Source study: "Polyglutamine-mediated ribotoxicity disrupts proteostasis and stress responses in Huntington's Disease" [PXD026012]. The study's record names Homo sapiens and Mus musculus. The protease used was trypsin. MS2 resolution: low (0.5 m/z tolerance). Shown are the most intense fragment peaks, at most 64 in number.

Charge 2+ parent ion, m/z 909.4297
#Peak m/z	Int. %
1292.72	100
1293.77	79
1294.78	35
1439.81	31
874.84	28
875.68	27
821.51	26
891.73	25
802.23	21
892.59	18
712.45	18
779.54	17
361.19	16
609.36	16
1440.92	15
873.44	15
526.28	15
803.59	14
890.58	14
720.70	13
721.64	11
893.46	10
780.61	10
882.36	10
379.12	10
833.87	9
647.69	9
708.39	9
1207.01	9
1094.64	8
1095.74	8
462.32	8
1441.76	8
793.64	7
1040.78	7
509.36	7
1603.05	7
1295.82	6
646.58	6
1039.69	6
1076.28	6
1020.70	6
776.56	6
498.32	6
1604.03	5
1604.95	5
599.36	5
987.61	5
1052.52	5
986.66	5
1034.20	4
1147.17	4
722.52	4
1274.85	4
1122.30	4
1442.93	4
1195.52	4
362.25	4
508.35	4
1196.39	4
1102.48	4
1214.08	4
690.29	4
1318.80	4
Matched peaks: 462.32 y3+ +WEK; 609.36 y4+ +F; 779.54 y6+ +GL; 1094.64 y8+ +WE; 1195.52 y9+ +T; 1292.72 y10+ +P; 1439.81 y11+ +F; 720.70 y11++; 802.23 y12++ +Y; 379.12 b3+ +[+57.0215]-GTY; 526.28 b4+ +F; 890.58 y7-H2O+; 361.19 b3-H2O+; 508.35 b4-H2O+; 498.32 a4+; 362.25 b3-H2O+ 13C; 780.61 y6+ 13C; 1293.77 y10+ 13C; 1440.92 y11+ 13C
Match: [+57.0215]-GTYFPTWEGLFWEK
Reliability: 0.65
Neutral mass: 1816.845 Da